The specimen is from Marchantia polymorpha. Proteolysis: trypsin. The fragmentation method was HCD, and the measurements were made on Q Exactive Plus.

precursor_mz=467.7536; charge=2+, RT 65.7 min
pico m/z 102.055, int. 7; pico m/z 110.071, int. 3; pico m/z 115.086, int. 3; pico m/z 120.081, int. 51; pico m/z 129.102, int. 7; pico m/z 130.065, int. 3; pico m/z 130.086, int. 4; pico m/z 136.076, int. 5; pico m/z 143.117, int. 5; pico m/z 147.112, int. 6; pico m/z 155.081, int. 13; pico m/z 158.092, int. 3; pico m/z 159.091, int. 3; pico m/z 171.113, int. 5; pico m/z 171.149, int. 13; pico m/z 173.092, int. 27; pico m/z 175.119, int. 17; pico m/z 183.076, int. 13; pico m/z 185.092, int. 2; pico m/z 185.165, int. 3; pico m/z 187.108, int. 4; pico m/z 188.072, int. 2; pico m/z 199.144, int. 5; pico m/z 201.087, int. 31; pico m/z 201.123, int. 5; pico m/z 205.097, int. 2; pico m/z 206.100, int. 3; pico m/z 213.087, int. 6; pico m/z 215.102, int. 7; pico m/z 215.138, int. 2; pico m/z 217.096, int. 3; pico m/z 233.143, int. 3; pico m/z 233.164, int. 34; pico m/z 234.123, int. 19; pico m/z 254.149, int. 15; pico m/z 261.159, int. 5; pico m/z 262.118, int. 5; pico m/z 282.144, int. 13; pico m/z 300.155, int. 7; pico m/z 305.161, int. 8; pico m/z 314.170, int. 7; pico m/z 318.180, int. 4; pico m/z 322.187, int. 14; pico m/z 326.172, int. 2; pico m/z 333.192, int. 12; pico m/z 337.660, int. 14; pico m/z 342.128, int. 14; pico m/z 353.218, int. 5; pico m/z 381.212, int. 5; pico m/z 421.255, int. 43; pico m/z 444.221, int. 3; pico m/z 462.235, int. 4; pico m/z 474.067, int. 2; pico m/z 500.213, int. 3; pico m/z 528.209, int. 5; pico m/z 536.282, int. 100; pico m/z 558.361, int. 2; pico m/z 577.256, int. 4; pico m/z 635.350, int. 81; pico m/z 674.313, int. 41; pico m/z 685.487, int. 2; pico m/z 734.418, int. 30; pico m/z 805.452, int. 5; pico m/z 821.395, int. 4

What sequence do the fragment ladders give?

Precursor m/z 467.7536 at 2+ works out to 933.493 Da neutral mass.

y series, C-terminal end first, starting from the mass of water plus a proton (19.018):
y1 175.119: +156.101 = R
y2 322.187: +147.068 = F
y3 421.255: +99.068 = V
y4 536.282: +115.027 = D
y5 635.350: +99.068 = V
y6 734.418: +99.068 = V
y7 805.452: +71.034 = A
MH+ exceeds the last y ion by 129.05, corresponding to E

b-ion ladder, read starting at the N-terminus, from a single proton (1.007):
b2 201.087: +200.080 = tentatively A + E, order unknown
b3 300.155: +99.068 = V

EAVVDVFR is the matched peptide, and its calculated mass is 933.492 Da.

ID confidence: near certain
Assignments: 536.282 [y4+], 635.350 [y5+], 120.081 [immonium F], 421.255 [y3+], 201.087 [b2+], 734.418 [y6+], 173.092 [a2+], 175.119 [y1+], 322.187 [y2+], 282.144 [b3-H2O+], 171.149 [int(VV-CO)], 183.076 [b2-H2O+], 305.161 [y2-NH3+], 300.155 [b3+], 102.055 [a1+], 314.170 [int(VVD)], 215.102 [int(VD)], 171.113 [int(AV)], 199.144 [int(VV)], 805.452 [y7+], 381.212 [b4-H2O+], 143.117 [int(AV-CO)], 318.180 [y5++], 187.108 [int(VD-CO)], 158.092 [y1-NH3+]